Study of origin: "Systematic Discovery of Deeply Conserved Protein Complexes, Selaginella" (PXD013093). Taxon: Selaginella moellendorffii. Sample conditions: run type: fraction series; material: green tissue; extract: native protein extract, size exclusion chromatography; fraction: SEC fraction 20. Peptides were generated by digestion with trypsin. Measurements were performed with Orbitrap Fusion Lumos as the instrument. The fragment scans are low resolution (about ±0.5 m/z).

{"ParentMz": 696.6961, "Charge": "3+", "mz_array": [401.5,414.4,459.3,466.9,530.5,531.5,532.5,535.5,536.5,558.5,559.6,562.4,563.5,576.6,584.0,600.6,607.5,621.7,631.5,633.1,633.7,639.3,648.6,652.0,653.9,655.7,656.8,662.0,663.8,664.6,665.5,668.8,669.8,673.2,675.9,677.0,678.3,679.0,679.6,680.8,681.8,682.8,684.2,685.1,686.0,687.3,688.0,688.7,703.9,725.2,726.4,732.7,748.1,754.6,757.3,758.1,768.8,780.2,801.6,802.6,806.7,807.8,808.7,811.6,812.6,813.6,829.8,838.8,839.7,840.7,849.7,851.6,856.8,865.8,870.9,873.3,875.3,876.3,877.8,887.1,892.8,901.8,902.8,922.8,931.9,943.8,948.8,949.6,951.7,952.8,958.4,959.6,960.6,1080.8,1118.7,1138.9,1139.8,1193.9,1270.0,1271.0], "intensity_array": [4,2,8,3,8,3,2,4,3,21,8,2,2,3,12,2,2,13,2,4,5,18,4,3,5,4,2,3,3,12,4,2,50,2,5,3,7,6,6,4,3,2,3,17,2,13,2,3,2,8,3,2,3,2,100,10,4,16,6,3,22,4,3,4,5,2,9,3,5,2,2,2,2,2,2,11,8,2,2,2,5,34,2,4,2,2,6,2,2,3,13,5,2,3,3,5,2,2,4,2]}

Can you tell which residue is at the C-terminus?
The residue is arginine (R).

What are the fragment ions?
757.3 -> y14++; 806.7 -> y15++; 558.5 -> b5-H2O; 621.7 -> y17+++; 664.6 -> y6; 584.0 -> y16+++; 875.3 -> y16++; 459.3 -> b4-H2O; 559.6 -> b5-H2O iso1; 665.5 -> y6 iso1

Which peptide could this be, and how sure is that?
EPIHVPIAIGEMHGATM[Oxidation]LR, almost certain

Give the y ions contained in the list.
y6, y14, y15, y16 and y17.

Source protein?
Peptidase M16C associated domain-containing protein (SELMODRAFT_419272, D8S8E0), residues 593 to 611; the same sequence is also encoded elsewhere (other genes: 1).

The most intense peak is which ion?
m/z 757.3 is due to y14++, that is, the last 14 residues (PIAIGEMHGATMLR), charge 2+.